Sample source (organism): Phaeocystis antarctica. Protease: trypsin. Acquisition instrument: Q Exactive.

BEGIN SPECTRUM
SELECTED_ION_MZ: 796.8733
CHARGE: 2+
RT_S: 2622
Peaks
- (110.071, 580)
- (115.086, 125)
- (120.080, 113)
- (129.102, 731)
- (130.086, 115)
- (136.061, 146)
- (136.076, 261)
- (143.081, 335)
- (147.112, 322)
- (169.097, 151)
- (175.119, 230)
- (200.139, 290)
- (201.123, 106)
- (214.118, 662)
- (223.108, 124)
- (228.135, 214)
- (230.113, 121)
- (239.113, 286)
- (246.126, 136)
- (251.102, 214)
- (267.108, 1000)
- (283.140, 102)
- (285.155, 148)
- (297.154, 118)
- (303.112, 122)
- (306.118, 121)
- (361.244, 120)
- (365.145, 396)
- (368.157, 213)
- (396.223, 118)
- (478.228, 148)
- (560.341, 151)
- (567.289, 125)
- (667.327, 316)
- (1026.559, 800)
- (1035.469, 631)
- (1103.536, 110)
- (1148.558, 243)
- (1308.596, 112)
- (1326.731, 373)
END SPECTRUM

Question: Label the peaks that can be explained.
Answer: 147.112 -> y1 +K, 361.244 -> y3 +LT, 560.341 -> y5 +AQ, 1035.469 -> y9, 1148.558 -> y10 +L, 1308.596 -> y11 +C(+57.02), 143.081 -> b2 +AA, 214.118 -> b3 +A, 285.155 -> b4 +A, 129.102 -> y1-H2O, 130.086 -> y1-NH3, 115.086 -> a2, 303.112 -> int. AAC(+57.02)

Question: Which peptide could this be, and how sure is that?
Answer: AAAAC(+57.02)LGC(+57.02)EEAQLTK (prob. 99%)

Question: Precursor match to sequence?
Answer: The error is -0.9 ppm relative to the theoretical m/z of 796.8740.

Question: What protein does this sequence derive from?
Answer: Myosin motor domain-containing protein (PANT1444_LOCUS1415, A0A7S0DY32), residues 292 to 306.